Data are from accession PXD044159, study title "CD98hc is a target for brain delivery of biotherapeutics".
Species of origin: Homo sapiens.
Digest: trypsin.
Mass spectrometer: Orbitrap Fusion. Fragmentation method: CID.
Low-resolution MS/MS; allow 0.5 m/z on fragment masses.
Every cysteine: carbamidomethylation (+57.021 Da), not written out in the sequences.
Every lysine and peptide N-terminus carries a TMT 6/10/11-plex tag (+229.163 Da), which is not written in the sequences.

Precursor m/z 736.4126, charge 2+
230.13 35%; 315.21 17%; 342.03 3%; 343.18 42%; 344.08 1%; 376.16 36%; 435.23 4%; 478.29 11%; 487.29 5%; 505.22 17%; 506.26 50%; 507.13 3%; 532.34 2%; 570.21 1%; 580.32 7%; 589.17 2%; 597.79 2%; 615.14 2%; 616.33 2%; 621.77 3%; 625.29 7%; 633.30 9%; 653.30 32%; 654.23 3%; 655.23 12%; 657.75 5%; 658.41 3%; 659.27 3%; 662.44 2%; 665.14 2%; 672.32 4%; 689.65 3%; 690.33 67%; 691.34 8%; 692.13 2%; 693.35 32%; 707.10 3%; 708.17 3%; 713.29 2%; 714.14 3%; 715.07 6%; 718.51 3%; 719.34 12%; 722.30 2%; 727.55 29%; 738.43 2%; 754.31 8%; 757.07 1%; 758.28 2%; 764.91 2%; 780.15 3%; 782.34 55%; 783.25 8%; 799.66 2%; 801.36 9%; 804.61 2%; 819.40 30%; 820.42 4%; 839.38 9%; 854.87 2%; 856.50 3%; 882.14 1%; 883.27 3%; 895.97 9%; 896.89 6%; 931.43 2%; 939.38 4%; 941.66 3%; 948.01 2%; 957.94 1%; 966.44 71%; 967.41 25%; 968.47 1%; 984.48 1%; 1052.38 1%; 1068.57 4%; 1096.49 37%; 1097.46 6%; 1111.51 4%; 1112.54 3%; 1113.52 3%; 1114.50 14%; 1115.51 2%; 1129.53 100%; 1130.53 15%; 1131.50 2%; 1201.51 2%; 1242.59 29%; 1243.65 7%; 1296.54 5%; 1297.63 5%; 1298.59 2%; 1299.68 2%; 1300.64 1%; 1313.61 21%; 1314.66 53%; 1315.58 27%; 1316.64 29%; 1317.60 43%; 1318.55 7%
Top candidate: LYFEGQEK
Probability correct: 0.99
Next best: none
Mass error: -1.2 ppm
Bond coverage: 7 of 7
From protein: Collagen alpha-2(IV) chain (COL4A2, P08572)
Observed mass: 1470.811 Da
Order not fixed by the main ion series: none
Peak annotations: {"a1": 315.21, "b1": 343.18, "y1": 376.16, "a2": 478.29, "y2-H2O": 487.29, "y2": 505.22, "b2": 506.26, "b2 M+1": 507.13, "a3": 625.29, "y3": 633.30, "b3": 653.30, "b3 M+1": 654.23, "y4-H2O": 672.32, "y4": 690.33, "y4 M+1": 691.34, "precursor-H2O++": 727.55, "a4": 754.31, "b4": 782.34, "b4 M+1": 783.25, "y5-H2O": 801.36, "y5": 819.40, "y5 M+1": 820.42, "b5": 839.38, "y6": 966.44, "a7": 1068.57, "b7": 1096.49, "b7 M+1": 1097.46, "y7-H2O": 1111.51, "y7": 1129.53, "y7 M+1": 1130.53}